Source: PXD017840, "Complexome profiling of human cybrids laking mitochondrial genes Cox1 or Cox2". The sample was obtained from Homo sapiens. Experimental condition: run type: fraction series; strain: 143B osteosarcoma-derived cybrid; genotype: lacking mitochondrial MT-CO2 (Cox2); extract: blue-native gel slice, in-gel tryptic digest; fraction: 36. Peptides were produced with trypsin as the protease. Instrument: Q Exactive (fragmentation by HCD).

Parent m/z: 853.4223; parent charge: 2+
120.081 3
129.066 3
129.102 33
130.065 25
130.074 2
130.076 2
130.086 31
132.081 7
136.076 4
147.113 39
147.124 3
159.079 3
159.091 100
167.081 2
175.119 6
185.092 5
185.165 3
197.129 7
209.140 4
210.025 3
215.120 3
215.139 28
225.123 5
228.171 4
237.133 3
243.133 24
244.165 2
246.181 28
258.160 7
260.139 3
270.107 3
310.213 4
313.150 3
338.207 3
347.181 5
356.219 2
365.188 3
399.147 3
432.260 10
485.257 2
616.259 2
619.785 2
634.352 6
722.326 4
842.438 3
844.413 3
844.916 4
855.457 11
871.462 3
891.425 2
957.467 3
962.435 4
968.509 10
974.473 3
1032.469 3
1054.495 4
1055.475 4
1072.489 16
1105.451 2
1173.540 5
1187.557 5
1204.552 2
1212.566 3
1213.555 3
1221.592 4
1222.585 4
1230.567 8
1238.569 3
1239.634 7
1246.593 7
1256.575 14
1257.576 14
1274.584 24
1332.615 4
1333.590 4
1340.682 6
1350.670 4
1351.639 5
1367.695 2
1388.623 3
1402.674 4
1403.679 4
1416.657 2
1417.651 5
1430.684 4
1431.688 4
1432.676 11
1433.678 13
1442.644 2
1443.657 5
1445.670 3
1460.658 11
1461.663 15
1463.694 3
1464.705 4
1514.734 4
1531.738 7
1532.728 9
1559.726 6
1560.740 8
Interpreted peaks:
147.113 → y1 +K
246.181 → y2 +V
432.260 → y3 +W
634.352 → y5 +TT
1221.592 → y10
1463.694 → y12 +IE
243.133 → b2 +EL
356.219 → b3 +I
485.257 → b4 +E
842.438 → b7 +NSR
957.467 → b8 +D
1072.489 → b9 +D
1173.540 → b10 +T
1274.584 → b11 +T
1460.658 → b12 +W
1559.726 → b13 +V
129.102 → y1-18
130.086 → y1-17
228.171 → y2-18
1204.552 → y10-17
1332.615 → y11-18
1333.590 → y11-17
225.123 → b2-18
338.207 → b3-18
1054.495 → b9-18
1055.475 → b9-17
1256.575 → b11-18
1257.576 → b11-17
1442.644 → b12-18
1443.657 → b12-17
722.326 → b12-17^2
215.139 → a2
1246.593 → a11
1432.676 → a12
1531.738 → a13
844.413 → prec-18^2
844.916 → prec-17^2
159.091 → imm(W)
1222.585 → y10+i
1433.678 → a12+i
1461.663 → b12+i
1464.705 → y12+i
1560.740 → b13+i
Best candidate: ELIENSRDDTTWVK
How sure: very strong, 99%
Elemental formula: C73H116N20O27
Calculated mass: 1704.8319 Da
Share of listed intensity explained: 68%
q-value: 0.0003
From protein: Microtubule-actin cross-linking factor 1, isoforms 6/7 (MACF1, O94854)
Protein positions: 2854-2867
Species: Homo sapiens
Observed mass: 1704.830 Da
Order not shown by the fragments: E1-L2, N5-R7